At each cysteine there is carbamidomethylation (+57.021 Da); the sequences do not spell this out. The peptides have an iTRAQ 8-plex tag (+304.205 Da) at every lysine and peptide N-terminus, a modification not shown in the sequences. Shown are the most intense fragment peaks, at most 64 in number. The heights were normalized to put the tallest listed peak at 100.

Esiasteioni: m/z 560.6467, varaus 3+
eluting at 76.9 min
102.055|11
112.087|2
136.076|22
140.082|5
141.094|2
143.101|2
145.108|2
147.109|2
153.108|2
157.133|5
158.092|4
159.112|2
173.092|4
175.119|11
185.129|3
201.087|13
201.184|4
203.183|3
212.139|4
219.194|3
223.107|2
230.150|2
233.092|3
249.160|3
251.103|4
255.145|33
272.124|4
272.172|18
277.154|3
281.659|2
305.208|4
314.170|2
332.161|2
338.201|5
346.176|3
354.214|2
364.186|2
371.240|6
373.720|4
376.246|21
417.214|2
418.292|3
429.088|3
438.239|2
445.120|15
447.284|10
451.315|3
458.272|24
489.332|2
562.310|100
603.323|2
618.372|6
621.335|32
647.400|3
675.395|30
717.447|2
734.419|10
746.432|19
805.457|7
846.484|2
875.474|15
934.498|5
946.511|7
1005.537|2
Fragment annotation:
- E immonium, 102.055
- R-NH3 immonium, 112.087
- Y immonium, 136.076
- internal IA-CO, 157.133
- y1-NH3, 158.092
- internal AE-CO, 173.092
- y1, 175.119
- internal IA, 185.129
- internal AE, 201.087
- internal YS-CO, 223.107
- internal YS-H2O, 233.092
- internal LY-CO, 249.160
- internal YS, 251.103
- y2-NH3, 255.145
- internal AEA, 272.124
- y2, 272.172
- internal LY, 277.154
- intact tag, 305.208
- internal IAE, 314.170
- internal LYS-H2O, 346.176
- y3-NH3, 354.214
- internal LYS, 364.186
- y3, 371.240
- b1, 376.246
- b2, 447.284
- y4, 458.272
- b3, 562.310
- y5-H2O, 603.323
- y5, 621.335
- a4, 647.400
- b4, 675.395
- y6, 734.419
- b5, 746.432
- y7, 805.457
- b6, 875.474
- y8, 934.498
- b7, 946.511
- y9, 1005.537
Sequences that fit:
* AADIAEALYSVPR | 99%
Molecular formula: C68[13C]7H122N19[15N]O23 | Theoretical neutral mass: 1678.9197 Da | Precursor error: -0.8 ppm | Backbone bonds with an ion: 12 of 12 | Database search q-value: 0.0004 | Measured neutral mass: 1678.918 Da | Order not fixed by the main ion series: none

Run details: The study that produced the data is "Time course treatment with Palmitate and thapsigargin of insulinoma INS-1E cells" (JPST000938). organism=Rattus rattus. Sample details: material: INS-1E insulinoma cells; strain: INS-1E. Digest: trypsin. Instrument: LTQ Orbitrap Velos (fragmentation by HCD).